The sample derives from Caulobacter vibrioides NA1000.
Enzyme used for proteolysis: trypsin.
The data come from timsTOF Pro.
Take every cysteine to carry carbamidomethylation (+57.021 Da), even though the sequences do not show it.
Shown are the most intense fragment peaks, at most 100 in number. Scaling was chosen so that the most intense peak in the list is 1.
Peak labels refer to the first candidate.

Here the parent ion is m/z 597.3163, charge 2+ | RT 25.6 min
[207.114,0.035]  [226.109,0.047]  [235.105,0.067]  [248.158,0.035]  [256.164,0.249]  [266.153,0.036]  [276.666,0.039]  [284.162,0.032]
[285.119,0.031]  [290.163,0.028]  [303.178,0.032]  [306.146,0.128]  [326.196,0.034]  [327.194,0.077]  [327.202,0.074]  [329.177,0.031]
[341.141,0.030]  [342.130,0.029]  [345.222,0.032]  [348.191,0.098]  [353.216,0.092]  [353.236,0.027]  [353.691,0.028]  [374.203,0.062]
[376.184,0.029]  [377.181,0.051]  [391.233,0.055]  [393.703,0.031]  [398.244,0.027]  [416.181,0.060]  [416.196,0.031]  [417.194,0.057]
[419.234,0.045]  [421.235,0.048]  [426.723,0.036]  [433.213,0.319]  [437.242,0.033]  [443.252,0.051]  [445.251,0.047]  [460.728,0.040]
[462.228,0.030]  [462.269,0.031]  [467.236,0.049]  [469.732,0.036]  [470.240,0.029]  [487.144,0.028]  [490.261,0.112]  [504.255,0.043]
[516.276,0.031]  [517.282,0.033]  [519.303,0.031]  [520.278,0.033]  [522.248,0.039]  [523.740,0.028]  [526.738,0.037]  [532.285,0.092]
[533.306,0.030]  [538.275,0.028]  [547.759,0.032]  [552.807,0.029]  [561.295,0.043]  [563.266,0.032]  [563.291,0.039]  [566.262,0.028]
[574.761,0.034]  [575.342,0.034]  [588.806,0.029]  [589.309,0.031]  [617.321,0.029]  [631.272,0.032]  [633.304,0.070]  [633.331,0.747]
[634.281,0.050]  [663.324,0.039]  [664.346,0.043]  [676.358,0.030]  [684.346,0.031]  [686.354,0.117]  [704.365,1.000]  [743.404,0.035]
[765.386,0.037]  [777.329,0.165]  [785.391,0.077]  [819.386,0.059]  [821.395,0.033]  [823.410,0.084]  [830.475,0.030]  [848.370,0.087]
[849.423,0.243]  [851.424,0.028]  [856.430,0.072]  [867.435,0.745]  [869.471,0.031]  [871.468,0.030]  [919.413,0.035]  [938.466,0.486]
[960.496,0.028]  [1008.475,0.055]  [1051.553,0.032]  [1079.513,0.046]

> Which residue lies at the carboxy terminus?
Arginine, written R.

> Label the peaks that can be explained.
433.21 (y4) | 532.29 (y5) | 633.33 (y6) | 704.37 (y7) | 867.44 (y8) | 938.47 (y9) | 469.73 (y9(2+)) | 1051.55 (y10) | 256.16 (b3) | 327.20 (b4) | 490.26 (b5) | 561.30 (b6) | 416.20 (y4-NH3) | 686.35 (y7-H2O) | 849.42 (y8-H2O) | 460.73 (y9-H2O(2+)) | 517.28 (y10-H2O(2+)) | 743.40 (b8-H2O) | 462.27 (a5) | 533.31 (a6) | 588.81 (prec-NH3(2+)) | 235.11 (internal AY) | 306.15 (internal AYA) | 348.19 (internal LAY) | 589.31 (prec-NH3(2+) iso1)

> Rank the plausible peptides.
AALAYATVGSNR
Reliability: very high, 99%
Other candidates: none found

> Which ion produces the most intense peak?
You are looking at y7 at m/z 704.365, which corresponds to the last 7 residues (ATVGSNR), charge 1+.

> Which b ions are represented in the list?
b3, b4, b5 and b6.

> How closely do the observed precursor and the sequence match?
Expected m/z 597.3173; deviation -1.7 ppm.

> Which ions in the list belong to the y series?
y4, y5, y6, y7, y8, y9 and y10.